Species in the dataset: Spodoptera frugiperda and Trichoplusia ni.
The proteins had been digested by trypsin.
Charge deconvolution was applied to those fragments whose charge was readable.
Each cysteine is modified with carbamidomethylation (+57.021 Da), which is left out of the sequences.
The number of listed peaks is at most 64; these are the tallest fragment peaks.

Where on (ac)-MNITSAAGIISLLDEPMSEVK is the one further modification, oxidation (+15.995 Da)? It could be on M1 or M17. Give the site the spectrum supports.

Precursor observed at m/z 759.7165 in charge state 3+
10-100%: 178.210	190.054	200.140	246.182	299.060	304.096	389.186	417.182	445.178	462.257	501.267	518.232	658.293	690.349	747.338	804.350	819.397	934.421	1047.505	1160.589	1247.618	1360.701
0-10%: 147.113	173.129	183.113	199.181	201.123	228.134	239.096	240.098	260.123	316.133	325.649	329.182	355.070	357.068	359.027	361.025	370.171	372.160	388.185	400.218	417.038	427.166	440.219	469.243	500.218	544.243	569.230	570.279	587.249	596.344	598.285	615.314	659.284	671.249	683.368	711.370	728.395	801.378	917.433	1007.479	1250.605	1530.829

M1 fits b1 at 190.054, y8 at 934.421 and y9 at 1047.505; the alternative, M17, fails to. The modification is on M1: (ac)-M(ox)NITSAAGIISLLDEPMSEVK.

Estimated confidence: 0.99
Explained peaks: 147.113 [y1], 173.129 [internal IS-28], 183.113 [internal IS-18], 190.054 [b1], 200.140 [internal NI-28], 201.123 [internal IS], 228.134 [internal NI], 240.098 [b2-64], 246.182 [y2], 260.123 [internal TSA], 304.096 [b2], 316.133 [internal PMS], 329.182 [internal NIT], 389.186 [a3], 417.182 [b3], 445.178 [internal EPMS], 462.257 [y4], 500.218 [b4-18], 518.232 [b4], 544.243 [internal PMSEV], 587.249 [b5-18], 615.314 [y11-18^2], 658.293 [b6-18], 690.349 [y6], 728.395 [y13-18^2], 747.338 [b7], 801.378 [y7-18], 804.350 [b8], 819.397 [y7], 917.433 [b9], 934.421 [y8], 1047.505 [y9], 1160.589 [y10], 1247.618 [y11], 1360.701 [y12], 1530.829 [y14]